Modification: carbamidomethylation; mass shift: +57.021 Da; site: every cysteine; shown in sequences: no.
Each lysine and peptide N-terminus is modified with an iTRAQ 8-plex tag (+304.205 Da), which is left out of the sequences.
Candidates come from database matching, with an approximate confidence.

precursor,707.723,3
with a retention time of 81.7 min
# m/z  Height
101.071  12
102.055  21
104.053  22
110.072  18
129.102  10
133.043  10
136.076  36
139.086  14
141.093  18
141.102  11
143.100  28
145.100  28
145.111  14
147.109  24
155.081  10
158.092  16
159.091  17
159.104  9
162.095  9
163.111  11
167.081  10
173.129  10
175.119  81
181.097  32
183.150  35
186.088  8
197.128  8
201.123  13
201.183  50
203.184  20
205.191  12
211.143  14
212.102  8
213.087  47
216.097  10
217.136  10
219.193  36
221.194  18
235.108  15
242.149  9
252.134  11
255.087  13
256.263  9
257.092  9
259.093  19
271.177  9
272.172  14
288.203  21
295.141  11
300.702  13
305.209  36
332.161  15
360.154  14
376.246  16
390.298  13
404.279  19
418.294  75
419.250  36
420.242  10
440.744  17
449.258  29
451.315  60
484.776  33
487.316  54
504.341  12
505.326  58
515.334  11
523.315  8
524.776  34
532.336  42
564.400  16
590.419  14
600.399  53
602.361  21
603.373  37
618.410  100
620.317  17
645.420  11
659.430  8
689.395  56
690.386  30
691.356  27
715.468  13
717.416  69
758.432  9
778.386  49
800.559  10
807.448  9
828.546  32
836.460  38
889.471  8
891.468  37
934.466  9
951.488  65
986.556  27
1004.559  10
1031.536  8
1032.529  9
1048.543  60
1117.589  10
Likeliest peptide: NIANPTAMLLSASNMLR
Match confidence: 90%
Formula: C83[13C]7H157N26[15N]O27S2
Monoisotopic mass: 2120.1389 Da
Matched intensity: 22%
Bonds covered: 12 of 16
Source protein: Isocitrate dehydrogenase [NAD] subunit beta, mitochondrial (IDH3B, O43837)
Location: 318-334
Matched peaks: imm M at 104.053 | y1-NH3 at 158.092 | y1 at 175.119 | y2-NH3 at 271.177 | y2 at 288.203 | b1 at 419.250 | a2 at 504.341 | b2 at 532.336 | b3 at 603.373 | y5 at 620.317 | y6 at 691.356 | b4 at 717.416 | y7 at 778.386 | y8 at 891.468 | b7 at 986.556 | y9 at 1004.559 | b8 at 1117.589

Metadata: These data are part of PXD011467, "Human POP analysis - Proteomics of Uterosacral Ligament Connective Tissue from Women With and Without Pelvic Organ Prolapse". In terms of species, the sample is from Homo sapiens. Tissue ground in liquid nitrogen, extracted in SDS/DTT/Tris buffer at 95 °C with sonication, tryptic digestion, iTRAQ labelling, LC-MS/MS on a Q Exactive. Sample conditions: material: uterosacral ligament connective tissue. The enzyme used for digestion was trypsin. Source instrument: Q Exactive.